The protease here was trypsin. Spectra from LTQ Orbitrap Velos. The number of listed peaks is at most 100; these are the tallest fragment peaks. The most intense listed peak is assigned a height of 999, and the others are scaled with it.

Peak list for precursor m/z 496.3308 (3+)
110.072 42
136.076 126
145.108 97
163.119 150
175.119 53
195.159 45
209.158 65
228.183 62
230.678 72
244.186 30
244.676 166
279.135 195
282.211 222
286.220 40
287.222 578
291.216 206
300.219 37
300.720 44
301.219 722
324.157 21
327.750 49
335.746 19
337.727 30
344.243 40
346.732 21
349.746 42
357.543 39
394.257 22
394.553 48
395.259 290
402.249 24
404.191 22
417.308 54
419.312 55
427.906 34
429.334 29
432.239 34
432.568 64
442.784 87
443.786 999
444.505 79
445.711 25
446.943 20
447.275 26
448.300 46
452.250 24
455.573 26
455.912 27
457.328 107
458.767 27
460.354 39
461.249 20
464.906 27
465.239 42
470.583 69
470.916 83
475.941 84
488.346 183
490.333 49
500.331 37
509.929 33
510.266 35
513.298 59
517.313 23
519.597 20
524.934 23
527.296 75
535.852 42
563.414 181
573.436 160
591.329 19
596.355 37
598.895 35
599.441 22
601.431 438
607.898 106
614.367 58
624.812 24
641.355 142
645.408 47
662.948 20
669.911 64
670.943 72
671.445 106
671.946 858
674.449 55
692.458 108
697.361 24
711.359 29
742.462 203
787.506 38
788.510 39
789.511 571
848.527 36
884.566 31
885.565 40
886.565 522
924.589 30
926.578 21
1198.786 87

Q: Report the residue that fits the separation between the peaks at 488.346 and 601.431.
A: The gap is 113.085, which matches leucine or isoleucine (L/I), residue mass 113.084.

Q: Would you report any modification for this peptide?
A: Yes, record an iTRAQ 4-plex tag on the N-terminus, an iTRAQ 4-plex tag on K1, an iTRAQ 4-plex tag on K7 and an iTRAQ 4-plex tag on K8.

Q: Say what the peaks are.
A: 291.216 y1 +K(itraq4), 563.414 y2 +K(itraq4), 282.211 y2²⁺, 692.458 y3 +E, 346.732 y3²⁺, 789.511 y4 +P, 395.259 y4²⁺, 886.565 y5 +P, 443.786 y5²⁺, 500.331 y6²⁺ +L, 535.852 y7²⁺ +A, 417.308 b1 +(itraq4)-K(itraq4), 209.158 b1²⁺, 488.346 b2 +A, 244.676 b2²⁺, 601.431 b3 +L, 301.219 b3²⁺, 349.746 b4²⁺ +P, 924.589 b6 +PE, 598.895 b7²⁺ +K(itraq4), 674.449 y3-H2O, 337.727 y3-H2O²⁺, 460.354 a2, 573.436 a3, 490.333 parent-H2O³⁺, 324.157 internal PPE, 402.249 internal EK(itraq4), 596.355 internal PPEK(itraq4), 145.108 whole tag

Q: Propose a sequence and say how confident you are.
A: (itraq4)-K(itraq4)ALPPEK(itraq4)K(itraq4), 99%

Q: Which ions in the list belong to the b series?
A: b1, b2, b3, b4, b6 and b7.

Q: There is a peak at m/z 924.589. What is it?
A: The ion at m/z 924.589 is b6, corresponding to the first 6 residues (KALPPE), charge 1+.

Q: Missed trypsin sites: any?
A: The count is 2, after K1 and K7.